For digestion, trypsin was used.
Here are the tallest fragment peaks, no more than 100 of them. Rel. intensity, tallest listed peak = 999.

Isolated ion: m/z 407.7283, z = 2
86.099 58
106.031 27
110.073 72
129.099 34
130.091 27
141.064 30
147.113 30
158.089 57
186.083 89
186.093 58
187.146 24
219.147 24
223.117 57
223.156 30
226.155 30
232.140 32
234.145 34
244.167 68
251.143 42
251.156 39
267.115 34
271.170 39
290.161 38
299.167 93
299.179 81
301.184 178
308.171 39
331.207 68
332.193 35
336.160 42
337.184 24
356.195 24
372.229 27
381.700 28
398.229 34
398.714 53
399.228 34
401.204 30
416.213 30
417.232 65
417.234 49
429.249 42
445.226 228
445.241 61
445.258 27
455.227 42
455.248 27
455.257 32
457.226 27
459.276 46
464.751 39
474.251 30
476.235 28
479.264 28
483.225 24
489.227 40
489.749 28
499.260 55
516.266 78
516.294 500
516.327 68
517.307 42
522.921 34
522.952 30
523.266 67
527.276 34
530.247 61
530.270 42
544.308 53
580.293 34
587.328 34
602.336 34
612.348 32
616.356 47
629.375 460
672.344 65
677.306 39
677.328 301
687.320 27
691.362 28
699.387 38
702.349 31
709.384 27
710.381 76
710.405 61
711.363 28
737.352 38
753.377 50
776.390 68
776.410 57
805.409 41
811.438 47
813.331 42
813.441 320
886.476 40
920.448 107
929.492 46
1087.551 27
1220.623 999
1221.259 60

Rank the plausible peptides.
NALGQVGR
Chance of being right: 0.98

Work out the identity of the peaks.
232.140 = y2, 331.207 = y3, 459.276 = y4, 516.294 = y5, 629.375 = y6, 299.167 = b3, 356.195 = b4, 499.260 = y5-NH3, 612.348 = y6-NH3, 86.099 = Imm-L/I